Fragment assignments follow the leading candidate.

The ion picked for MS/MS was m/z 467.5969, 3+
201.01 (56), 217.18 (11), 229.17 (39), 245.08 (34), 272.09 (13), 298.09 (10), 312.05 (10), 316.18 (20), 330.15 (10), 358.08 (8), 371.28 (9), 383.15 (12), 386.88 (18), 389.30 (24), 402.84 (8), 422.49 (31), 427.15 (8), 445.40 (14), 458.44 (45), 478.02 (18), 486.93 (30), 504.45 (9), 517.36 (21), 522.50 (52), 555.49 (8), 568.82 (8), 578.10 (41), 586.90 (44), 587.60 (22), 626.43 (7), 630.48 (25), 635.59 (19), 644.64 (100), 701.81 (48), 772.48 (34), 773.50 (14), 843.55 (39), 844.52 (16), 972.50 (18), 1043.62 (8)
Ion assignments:
- 201.01: a2
- 229.17: b2
- 330.15: a3
- 358.08: b3
- 371.28: y4-H2O
- 386.88: y8^2
- 389.30: y4
- 422.49: y9^2
- 478.02: y10-H2O^2
- 486.93: y10^2
- 517.36: y5
- 522.50: y11^2
- 586.90: y12^2
- 630.48: y6
- 635.59: y13-H2O^2
- 644.64: y13^2
- 772.48: y8
- 773.50: y8+i
- 843.55: y9
- 844.52: y9+i
- 972.50: y10
- 1043.62: y11
Call: LDEAEAAALKGGKK
Conf.: confident
Modifications: none
Formula: C60H105N17O21
Calculated mass: 1399.7671 Da
Explained intensity: 66%
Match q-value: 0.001
Protein: Myosin-4 (unc-54, P02566)
Measured neutral mass: 1399.769 Da

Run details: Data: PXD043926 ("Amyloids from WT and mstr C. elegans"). The biological material was derived from Caenorhabditis elegans. Sample details: strain: N2; genotype: wild type; material: whole worms; time: young adult; extract: amyloid enrichment (water-recovered, NaCl-precipitated insoluble fraction). The enzyme used for digestion was trypsin. Precursors were fragmented using HCD; instrument: Orbitrap Fusion Lumos. The fragment scans are low resolution (about ±0.5 m/z).